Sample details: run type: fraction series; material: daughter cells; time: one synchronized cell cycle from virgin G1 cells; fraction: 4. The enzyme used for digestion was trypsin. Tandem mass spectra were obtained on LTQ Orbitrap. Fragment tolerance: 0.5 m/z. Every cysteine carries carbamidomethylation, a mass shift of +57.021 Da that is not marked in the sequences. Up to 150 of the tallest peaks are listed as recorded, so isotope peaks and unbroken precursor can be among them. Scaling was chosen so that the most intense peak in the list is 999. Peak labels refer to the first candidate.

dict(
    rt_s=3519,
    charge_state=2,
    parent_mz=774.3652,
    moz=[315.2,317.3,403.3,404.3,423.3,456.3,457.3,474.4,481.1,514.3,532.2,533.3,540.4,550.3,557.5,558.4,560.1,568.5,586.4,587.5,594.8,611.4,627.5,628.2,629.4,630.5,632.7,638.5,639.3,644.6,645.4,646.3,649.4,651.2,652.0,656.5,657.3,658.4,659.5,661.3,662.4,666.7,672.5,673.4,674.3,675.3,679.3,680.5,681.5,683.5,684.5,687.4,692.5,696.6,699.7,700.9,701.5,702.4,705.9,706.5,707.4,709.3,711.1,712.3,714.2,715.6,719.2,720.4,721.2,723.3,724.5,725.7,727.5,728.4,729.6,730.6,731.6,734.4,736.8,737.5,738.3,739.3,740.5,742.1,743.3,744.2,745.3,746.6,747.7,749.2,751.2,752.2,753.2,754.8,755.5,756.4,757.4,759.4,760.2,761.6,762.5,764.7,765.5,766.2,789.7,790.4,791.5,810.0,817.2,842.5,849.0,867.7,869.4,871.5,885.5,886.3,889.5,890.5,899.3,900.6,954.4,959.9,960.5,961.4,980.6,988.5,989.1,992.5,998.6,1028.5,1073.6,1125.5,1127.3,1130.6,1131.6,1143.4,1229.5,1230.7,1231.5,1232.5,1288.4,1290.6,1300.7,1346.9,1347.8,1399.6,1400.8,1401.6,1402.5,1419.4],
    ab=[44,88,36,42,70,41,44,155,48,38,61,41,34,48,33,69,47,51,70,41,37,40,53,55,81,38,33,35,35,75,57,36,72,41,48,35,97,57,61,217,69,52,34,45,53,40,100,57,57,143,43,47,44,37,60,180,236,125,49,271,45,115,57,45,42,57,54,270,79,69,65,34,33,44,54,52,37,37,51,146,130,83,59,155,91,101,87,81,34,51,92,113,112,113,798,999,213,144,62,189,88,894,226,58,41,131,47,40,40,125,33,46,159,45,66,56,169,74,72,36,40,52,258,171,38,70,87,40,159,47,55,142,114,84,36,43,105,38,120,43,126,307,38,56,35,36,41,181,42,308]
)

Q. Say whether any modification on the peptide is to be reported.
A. No, nothing to report.

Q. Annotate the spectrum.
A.
- 403.3: b(3)-H2O
- 404.3: b(3)-NH3
- 423.3: y(3)
- 532.2: b(4)-H2O
- 550.3: b(4)
- 649.4: y(5)
- 661.3: b(5)-H2O
- 679.3: b(5)
- 680.5: b(5) M+1
- 701.5: b(11)++ or y(11)-H2O++
- 706.5: y(6)
- 707.4: y(6) M+1
- 842.5: b(6)
- 869.4: y(7)
- 899.3: b(7)
- 980.6: y(8)-H2O
- 998.6: y(8)
- 1125.5: b(9)
- 1127.3: y(9)
- 1288.4: b(10)
- 1290.6: y(10)
- 1401.6: b(11)
- 1419.4: y(11)

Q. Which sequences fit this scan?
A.
* KEYEEYGPEYIK (0.99)

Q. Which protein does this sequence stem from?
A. Actin-related protein 5 (ARP5, P53946), residues 732 to 743.

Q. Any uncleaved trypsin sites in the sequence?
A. The peptide has 1, after K1.